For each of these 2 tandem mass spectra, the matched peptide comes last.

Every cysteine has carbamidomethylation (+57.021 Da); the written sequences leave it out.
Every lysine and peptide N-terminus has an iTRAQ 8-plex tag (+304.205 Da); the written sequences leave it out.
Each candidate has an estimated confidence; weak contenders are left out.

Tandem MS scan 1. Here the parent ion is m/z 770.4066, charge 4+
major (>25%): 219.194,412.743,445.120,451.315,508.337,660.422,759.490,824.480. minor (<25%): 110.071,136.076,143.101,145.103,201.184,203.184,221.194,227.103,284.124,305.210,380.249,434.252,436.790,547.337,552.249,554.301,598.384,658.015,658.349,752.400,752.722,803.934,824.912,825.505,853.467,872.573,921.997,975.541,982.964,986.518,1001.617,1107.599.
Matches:
  ELLVIELSDNPGVHEPGEPEFK plus a sodium ion in place of a proton (+21.982 Da), site not determined: 0.90
Assigned peaks:
y1 451.315
y2 598.384
y4 824.480
y4²⁺ 412.743
y7 1107.599
y7²⁺ 554.301
y15²⁺ 982.964
b1 434.252
b2 547.337
b3 660.422
b4 759.490
b5 872.573
b6 1001.617
b14²⁺ 921.997
b15²⁺ 986.518
internal EP 227.103
internal EPG 284.124
H immonium 110.071
whole tag 305.210

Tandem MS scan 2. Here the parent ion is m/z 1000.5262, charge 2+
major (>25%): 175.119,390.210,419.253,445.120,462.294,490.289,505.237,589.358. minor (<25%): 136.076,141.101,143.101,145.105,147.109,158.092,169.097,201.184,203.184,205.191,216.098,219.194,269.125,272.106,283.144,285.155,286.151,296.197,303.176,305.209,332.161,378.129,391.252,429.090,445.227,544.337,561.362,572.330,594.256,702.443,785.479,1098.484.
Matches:
  NAVITVPAYFN(deam)DSQR: 0.90
Assigned peaks:
y1 175.119
y2 303.176
y3 390.210
y4 505.237
y9 1098.484
b1 419.253
b2 490.289
b3 589.358
b4 702.443
y1-NH3 158.092
y2-NH3 286.151
b3-NH3 572.330
b5-H2O 785.479
a1 391.252
a2 462.294
a3 561.362
internal PA-CO 141.101
internal PA 169.097
internal SQ 216.098
internal PAY 332.161
internal FN(deam)D 378.129
internal PAYFN(deam) 594.256
Y immonium 136.076
whole tag 305.209

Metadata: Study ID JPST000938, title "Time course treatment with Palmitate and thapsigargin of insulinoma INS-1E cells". Sample species: Rattus rattus. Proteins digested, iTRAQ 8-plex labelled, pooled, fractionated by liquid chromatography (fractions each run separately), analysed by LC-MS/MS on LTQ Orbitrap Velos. Digestion enzyme: trypsin. The mass spectrometer used was LTQ Orbitrap Velos, with HCD as the fragmentation method.